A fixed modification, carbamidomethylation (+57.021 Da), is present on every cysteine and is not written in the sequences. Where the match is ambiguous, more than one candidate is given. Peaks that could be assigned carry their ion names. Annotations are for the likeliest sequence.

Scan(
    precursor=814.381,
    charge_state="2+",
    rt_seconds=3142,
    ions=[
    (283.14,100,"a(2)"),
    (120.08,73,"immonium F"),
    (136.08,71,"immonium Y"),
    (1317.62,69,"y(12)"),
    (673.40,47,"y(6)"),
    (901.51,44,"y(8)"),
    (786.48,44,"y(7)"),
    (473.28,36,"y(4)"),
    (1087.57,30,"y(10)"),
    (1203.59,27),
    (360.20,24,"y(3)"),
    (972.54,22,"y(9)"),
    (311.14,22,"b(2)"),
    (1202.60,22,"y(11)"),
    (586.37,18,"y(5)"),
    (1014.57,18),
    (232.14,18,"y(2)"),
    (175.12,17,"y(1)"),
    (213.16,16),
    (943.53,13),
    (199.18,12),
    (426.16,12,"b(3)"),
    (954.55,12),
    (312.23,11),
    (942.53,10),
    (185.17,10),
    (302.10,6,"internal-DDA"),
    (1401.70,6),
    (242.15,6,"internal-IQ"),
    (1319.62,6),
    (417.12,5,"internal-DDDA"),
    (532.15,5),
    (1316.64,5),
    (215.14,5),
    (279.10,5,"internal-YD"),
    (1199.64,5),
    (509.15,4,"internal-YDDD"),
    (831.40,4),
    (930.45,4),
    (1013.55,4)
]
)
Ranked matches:
#1 FYDDDADLSIIQGR, probability 99%
Modified residues: none
Theoretical neutral mass: 1626.7526 Da
Intensity explained: 80%
Bond coverage: 12 of 13
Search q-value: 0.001
Source protein: Ketol-acid reductoisomerase (NADP(+)) (ilvC, A0A9R0NT84)
Position in protein: 6-19
Protein's organism: Amycolatopsis mediterranei
Residues whose order the peaks leave open: F1-Y2

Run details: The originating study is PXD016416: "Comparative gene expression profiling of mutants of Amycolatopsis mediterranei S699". Organism(s): Amycolatopsis mediterranei S699. Recorded for this sample: material: cells. Digestion: trypsin. Instrument | Q Exactive.